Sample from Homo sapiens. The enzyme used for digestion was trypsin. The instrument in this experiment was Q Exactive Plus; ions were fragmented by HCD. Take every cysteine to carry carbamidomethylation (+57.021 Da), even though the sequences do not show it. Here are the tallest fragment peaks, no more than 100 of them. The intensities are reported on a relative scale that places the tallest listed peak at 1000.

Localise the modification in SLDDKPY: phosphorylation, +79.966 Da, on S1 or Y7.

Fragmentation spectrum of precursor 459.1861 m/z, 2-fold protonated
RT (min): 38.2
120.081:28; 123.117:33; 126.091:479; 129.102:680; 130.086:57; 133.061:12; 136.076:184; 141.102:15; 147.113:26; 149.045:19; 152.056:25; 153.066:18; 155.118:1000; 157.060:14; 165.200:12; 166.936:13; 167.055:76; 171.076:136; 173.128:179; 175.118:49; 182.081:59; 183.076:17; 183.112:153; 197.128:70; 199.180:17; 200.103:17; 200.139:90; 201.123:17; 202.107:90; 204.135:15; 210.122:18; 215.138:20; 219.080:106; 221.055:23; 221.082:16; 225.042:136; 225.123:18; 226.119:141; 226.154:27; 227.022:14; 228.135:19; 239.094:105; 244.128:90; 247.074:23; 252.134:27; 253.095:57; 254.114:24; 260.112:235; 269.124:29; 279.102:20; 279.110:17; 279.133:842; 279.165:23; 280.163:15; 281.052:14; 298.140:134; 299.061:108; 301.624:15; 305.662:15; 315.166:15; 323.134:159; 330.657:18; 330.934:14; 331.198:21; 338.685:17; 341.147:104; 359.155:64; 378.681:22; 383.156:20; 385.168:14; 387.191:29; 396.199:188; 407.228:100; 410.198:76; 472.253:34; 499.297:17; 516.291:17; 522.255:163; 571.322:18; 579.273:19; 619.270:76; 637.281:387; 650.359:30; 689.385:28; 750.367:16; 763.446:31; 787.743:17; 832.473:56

ion(s): y2 at 279.133, y4 at 522.255 and y5 at 637.281 | fits: S1 | does not fit: Y7. The peptide is S(+79.97)LDDKPY; the site is S1.

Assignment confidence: very high
Fragment annotation:
imm. Y: 136.076
y1: 182.081
b2-H3PO4: 183.112
a2: 253.095
y2: 279.133
b3-H3PO4: 298.140
int DDK: 359.155
y3: 407.228
precursor-H3PO4^2: 410.198
y4: 522.255
y5-H2O: 619.270
y5: 637.281
y6: 750.367